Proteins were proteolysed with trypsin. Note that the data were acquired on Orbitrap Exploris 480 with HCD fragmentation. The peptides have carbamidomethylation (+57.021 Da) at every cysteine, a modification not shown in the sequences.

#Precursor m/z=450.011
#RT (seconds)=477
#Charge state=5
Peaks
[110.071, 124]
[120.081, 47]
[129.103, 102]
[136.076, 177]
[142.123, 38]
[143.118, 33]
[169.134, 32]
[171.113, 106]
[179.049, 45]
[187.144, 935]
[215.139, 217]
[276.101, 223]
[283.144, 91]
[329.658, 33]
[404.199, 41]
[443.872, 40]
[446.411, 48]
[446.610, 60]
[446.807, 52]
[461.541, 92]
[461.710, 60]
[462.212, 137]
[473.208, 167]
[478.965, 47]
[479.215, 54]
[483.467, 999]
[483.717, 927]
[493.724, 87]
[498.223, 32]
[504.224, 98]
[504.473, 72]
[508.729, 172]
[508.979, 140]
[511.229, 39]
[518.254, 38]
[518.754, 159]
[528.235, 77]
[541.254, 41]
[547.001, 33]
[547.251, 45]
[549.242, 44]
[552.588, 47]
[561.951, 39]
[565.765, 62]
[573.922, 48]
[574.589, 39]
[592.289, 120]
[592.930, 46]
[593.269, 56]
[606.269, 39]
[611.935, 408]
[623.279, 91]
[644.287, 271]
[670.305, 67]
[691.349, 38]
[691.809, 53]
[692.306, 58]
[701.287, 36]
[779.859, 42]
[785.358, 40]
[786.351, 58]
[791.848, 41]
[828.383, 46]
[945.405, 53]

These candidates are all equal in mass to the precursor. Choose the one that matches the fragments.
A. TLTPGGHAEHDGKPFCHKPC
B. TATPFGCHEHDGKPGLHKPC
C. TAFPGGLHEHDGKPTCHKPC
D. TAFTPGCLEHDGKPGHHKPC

The answer is A. b and y ions matched to peaks: 18 for A, 5 for B, 5 for C and 5 for D.

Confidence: 99%
Marked peaks: {"immonium H": 110.071, "immonium F": 120.081, "y1": 179.049, "a2": 187.144, "b2": 215.139, "y2": 276.101, "y3": 404.199, "precursor-18^5": 446.411, "precursor-17^5": 446.610, "precursor-17^5 isotope": 446.807, "y11^3": 461.541, "y7^2": 473.208, "y13^3": 528.235, "y4": 541.254, "int. PGGHAE": 549.242, "y9^2": 565.765, "y14^3": 573.922, "y15^3": 592.930, "y15^3 isotope": 593.269, "y16^3": 611.935, "y10^2": 623.279, "y17^3": 644.287, "y11^2": 691.809, "y11^2 isotope": 692.306, "y5": 701.287, "y13^2": 791.848, "y7": 945.405}